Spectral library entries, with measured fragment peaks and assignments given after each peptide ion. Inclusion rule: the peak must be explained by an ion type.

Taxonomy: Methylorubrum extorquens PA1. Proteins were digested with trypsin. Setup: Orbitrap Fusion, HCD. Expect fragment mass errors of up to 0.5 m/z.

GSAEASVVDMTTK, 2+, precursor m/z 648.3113
m=145.09;h=118[b2+] m=147.16;h=75[y1+] m=198.08;h=611[b3-H2O+]
m=216.14;h=115[b3+] m=248.10;h=69[y2+] m=317.12;h=145[a4+]
m=327.10;h=242[b4-H2O+] m=345.17;h=163[b4+] m=349.25;h=152[y3+]
m=398.21;h=107[b5-H2O+] m=416.24;h=65[b5+] m=480.24;h=261[y4+]
m=485.28;h=81[b6-H2O+] m=503.17;h=136[b6+] m=584.40;h=61[b7-H2O+]
m=595.34;h=305[y5+] m=602.35;h=54[b7+] m=639.50;h=63[parent-H2O++]
m=694.40;h=725[y6+] m=695.37;h=190[y6+ M+1] m=793.38;h=446[y7+]
m=794.56;h=86[y7+ M+1] m=880.51;h=999[y8+] m=881.57;h=276[y8+ M+1]
m=933.53;h=56[y9-H2O+] m=951.54;h=616[y9+] m=952.53;h=88[y9+ M+1]
m=1080.62;h=144[y10+]
Match probability: 99%

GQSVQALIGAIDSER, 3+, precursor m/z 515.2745
m=175.02;h=252[y1+] m=391.01;h=420[y3+] m=430.86;h=117[y8++]
m=463.22;h=139[b10++] m=488.28;h=124[y4-H2O+] m=506.19;h=737[y4+]
m=509.23;h=344[parent-H2O+++] m=571.40;h=246[b6+] m=619.32;h=452[y5+]
m=684.51;h=205[b7+] m=690.57;h=207[y6+] m=747.43;h=999[y7+]
m=748.52;h=240[y7+ M+1] m=860.59;h=286[y8+]
Match probability: 99%

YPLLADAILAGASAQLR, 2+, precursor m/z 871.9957
m=233.14;h=221[a2+] m=261.00;h=248[b2+] m=374.17;h=165[b3+]
m=558.51;h=164[b5+] m=574.55;h=283[y5+] m=702.25;h=371[y7+]
m=773.46;h=208[y8+] m=863.38;h=999[parent-H2O++] m=886.71;h=713[y9+]
m=887.61;h=211[y9+ M+1] m=999.67;h=282[y10+] m=1000.71;h=226[y10+ M+1]
m=1070.67;h=229[y11+] m=1071.75;h=181[y11+ M+1] m=1256.80;h=222[y13+ or b13+]
Match probability: 99%